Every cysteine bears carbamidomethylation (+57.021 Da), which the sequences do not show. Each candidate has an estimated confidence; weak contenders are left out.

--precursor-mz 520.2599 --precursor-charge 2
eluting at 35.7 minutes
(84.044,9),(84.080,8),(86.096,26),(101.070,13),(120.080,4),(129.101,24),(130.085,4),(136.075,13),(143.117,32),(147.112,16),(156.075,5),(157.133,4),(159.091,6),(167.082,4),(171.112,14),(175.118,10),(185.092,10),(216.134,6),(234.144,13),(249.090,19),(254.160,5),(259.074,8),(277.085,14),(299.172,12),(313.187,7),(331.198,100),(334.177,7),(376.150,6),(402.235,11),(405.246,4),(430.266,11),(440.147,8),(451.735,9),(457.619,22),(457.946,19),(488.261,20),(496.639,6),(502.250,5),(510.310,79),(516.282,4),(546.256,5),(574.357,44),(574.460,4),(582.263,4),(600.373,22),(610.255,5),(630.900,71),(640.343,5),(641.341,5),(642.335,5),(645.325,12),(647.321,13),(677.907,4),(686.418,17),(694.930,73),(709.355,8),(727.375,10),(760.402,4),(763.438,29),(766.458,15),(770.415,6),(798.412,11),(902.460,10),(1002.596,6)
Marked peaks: y1 +K = 147.11; y2 +S = 234.14; y3 +P = 331.20; y4 +V = 430.27; y6 +GL = 600.37; y7 +Y = 763.44; b2 +M(ox)E = 277.09; b3 +Y = 440.15; b5 +GL = 610.26; y1-H2O = 129.10; y1-NH3 = 130.09; y2-H2O = 216.13; y3-H2O = 313.19; b2-H2O = 259.07; b3-CH4SO = 376.15; b5-CH4SO = 546.26; b6-CH4SO = 645.33; a2 = 249.09; precursor-CH4SO(2+) = 488.26; int. YGL = 334.18; immonium E-H2O = 84.04; immonium K-NH3 = 84.08; immonium L/I = 86.10; immonium Y = 136.08
First choice: M(ox)EYGLVPSK (0.99)
Modifications: oxidation on M1
Elemental formula: C46H74N10O15S
Error: -0.3 ppm
Explained intensity: 40%
Bond coverage: 6 of 8
Protein: Transmembrane protein (TGME49_311230, A0A125YPQ0)
Location: 4499-4507
Protein's organism: Toxoplasma gondii
Measured neutral mass: 1038.505 Da
Order not fixed by the main ion series: M1-E2, G4-L5

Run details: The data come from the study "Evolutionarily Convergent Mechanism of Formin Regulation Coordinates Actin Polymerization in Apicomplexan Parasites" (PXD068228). Sample: Toxoplasma gondii ME49. The sample: strain: ME49; extract: in-gel tryptic digest. Proteolysis: trypsin. Note that the instrument was Orbitrap Eclipse.